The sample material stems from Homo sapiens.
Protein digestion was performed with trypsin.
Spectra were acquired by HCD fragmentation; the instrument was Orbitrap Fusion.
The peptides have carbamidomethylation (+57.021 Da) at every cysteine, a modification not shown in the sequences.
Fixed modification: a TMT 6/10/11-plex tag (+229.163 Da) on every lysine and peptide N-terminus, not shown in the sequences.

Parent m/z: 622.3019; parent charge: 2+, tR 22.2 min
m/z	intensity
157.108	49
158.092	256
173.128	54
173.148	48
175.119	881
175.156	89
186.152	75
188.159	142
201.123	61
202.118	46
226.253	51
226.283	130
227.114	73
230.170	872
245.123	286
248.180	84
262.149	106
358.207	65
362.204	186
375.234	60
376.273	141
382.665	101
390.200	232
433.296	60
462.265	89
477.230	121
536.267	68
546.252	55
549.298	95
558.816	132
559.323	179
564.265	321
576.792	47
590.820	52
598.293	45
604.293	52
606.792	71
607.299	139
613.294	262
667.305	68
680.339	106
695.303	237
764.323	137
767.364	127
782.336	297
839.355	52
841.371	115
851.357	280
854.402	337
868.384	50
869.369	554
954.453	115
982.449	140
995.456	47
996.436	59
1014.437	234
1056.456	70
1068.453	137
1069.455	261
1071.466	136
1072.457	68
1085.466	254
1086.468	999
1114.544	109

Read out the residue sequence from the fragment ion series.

The precursor ion at m/z 622.3019 carries charge 2+, so its neutral mass is 1242.589 Da.

From a start of water plus a proton (19.018), the y ions read from the C-terminal end:
y1 175.119: +156.101 = R
y2 262.149: +87.030 = S
y3 375.234: +113.085 = L/I
y4 462.265: +87.031 = S
y5 549.298: +87.033 = S
y6 680.339: +131.041 = M
y7 767.364: +87.025 = S
y8 854.402: +87.038 = S
Interval from the last y ion to the full peptide (MH+): 389.19 = C(+57.02) with the terminal +229.16

Start at 1.007 (a proton) and follow the b series from the N-terminus:
b1 390.200: +389.193 = C(+57.02) with the terminal +229.16
b2 477.230: +87.030 = S
b3 564.265: +87.035 = S
b4 695.303: +131.038 = M
b5 782.336: +87.033 = S
b6 869.369: +87.033 = S
b7 982.449: +113.080 = L/I
Whole peptide (MH+, less water) minus the last b ion: 243.14 = possibly R + S (order not shown)

The sequence assigned to this spectrum is CSSMSSLSR, and its computed mass is 1242.590 Da. The masses do not tell L from I, so that choice is not read from the ladders.

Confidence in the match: very strong, 99%
Interpreted peaks: y1-H2O at 157.108 | y1-NH3 at 158.092 | SL-CO internal at 173.128 | y1 at 175.119 | SL internal at 201.123 | tag ion at 230.170 | y2-NH3 at 245.123 | y2 at 262.149 | y3-NH3 at 358.207 | a1 at 362.204 | y3 at 375.234 | b1 at 390.200 | y4 at 462.265 | b2 at 477.230 | a3 at 536.267 | b3-H2O at 546.252 | y5 at 549.298 | b3 at 564.265 | p-H2O²⁺ at 613.294 | a4 at 667.305 | y6 at 680.339 | b4 at 695.303 | b5-H2O at 764.323 | y7 at 767.364 | b5 at 782.336 | a6 at 841.371 | b6-H2O at 851.357 | y8 at 854.402 | b6 at 869.369 | a7 at 954.453 | b7 at 982.449